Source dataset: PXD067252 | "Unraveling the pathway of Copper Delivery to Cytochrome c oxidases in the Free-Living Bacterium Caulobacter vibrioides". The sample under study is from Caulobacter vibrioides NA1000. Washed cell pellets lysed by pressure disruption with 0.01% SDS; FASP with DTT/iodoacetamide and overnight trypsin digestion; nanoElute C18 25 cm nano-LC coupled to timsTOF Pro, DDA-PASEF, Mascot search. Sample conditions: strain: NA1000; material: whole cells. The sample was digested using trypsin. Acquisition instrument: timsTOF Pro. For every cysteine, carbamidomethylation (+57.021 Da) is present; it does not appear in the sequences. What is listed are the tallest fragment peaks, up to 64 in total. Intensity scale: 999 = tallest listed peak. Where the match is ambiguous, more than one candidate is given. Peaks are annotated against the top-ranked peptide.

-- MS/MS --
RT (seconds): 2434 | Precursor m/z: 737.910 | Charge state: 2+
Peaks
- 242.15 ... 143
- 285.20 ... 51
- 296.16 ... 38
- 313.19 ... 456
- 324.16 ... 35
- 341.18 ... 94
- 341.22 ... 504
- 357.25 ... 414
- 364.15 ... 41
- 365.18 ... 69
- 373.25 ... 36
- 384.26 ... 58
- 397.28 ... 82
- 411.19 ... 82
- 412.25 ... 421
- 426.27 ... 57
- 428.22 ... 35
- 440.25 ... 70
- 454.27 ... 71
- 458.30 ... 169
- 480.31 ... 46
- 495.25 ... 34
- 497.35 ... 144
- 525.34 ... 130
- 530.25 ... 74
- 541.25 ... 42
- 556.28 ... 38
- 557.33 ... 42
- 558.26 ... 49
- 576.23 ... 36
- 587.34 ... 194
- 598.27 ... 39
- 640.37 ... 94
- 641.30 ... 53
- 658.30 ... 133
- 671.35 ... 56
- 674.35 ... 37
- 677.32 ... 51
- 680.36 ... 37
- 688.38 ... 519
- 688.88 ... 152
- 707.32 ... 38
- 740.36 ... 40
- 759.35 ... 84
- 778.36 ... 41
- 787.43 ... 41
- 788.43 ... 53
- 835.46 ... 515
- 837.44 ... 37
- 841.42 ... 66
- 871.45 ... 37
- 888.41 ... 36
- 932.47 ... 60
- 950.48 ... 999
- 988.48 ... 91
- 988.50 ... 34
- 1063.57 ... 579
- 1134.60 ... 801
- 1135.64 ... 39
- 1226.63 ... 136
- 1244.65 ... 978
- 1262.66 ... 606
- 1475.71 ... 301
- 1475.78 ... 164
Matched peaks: 357.25 = y3 +PLK | 458.30 = y4 +T | 587.34 = y5 +E | 688.38 = y6 +T | 835.46 = y7 +F | 950.48 = y8 +D | 1063.57 = y9 +L | 1134.60 = y10 +A | 1262.66 = y11 +Q | 341.22 = b3 +VLQ | 412.25 = b4 +A | 525.34 = b5 +L | 640.37 = b6 +D | 787.43 = b7 +F | 932.47 = y8-H2O | 1244.65 = y11-H2O | 871.45 = b8-NH3 | 384.26 = a4 | 497.35 = a5 | 242.15 = int(LQ) | 313.19 = int(LQA) | 364.15 = int(DFT) | 426.27 = int(LQAL)
Candidate peptides:
  VLQALDFTETPLK, 80%
  VLQAIDFTETPLK, 20%
Leucine and isoleucine cannot be told apart here.